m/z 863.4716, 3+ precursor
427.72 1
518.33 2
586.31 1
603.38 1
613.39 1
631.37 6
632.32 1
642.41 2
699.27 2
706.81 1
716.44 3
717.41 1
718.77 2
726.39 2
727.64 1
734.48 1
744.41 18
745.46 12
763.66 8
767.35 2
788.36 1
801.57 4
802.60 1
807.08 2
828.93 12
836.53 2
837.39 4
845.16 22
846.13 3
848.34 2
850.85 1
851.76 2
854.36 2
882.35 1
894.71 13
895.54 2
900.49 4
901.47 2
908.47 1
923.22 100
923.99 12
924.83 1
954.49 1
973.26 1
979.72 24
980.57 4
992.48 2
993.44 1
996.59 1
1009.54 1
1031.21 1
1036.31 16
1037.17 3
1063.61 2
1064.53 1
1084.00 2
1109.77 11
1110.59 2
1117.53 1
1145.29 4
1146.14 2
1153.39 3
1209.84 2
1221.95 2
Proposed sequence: GLEAFLLGVYNLETTLPDGKPNVK
Confidence in the match: firm, 99%
Also possible: none
Mods: none; Elemental formula: C119H190N28O36; Monoisotopic mass: 2587.3898 Da; Matched intensity: 70%; Bonds covered: 10 of 23; Order not fixed by the main ion series: G1-L2, N11-L16, P17-K24
What each peak is:
427.72 1 ?
518.33 2 b5
586.31 1 ?
603.38 1 ?
613.39 1 ?
631.37 6 b6
632.32 1 b6 isotope
642.41 2 ?
699.27 2 ?
706.81 1 ?
716.44 3 a7
717.41 1 ?
718.77 2 ?
726.39 2 ?
727.64 1 ?
734.48 1 ?
744.41 18 b7
745.46 12 ?
763.66 8 y14++
767.35 2 ?
788.36 1 ?
801.57 4 b8
802.60 1 b8 isotope
807.08 2 y22+++
828.93 12 ?
836.53 2 ?
837.39 4 y8-NH3
845.16 22 y15++
846.13 3 ?
848.34 2 ?
850.85 1 ?
851.76 2 ?
854.36 2 y8
882.35 1 ?
894.71 13 y16++
895.54 2 ?
900.49 4 b9
901.47 2 b9 isotope
908.47 1 ?
923.22 100 y17++
923.99 12 ?
924.83 1 ?
954.49 1 ?
973.26 1 ?
979.72 24 y18++
980.57 4 ?
992.48 2 ?
993.44 1 ?
996.59 1 ?
1009.54 1 ?
1031.21 1 ?
1036.31 16 y19++
1037.17 3 ?
1063.61 2 ?
1064.53 1 ?
1084.00 2 ?
1109.77 11 y20++
1110.59 2 ?
1117.53 1 ?
1145.29 4 y21++
1146.14 2 ?
1153.39 3 ?
1209.84 2 ?
1221.95 2 ?

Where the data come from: The sample is from Magallana gigas. Experimental condition: material: gill mitochondria; extract: phosphoprotein-enriched mitochondrial proteins. Peptides were produced with trypsin as the protease. Fragments were measured at unit resolution, so match them within 0.5 m/z.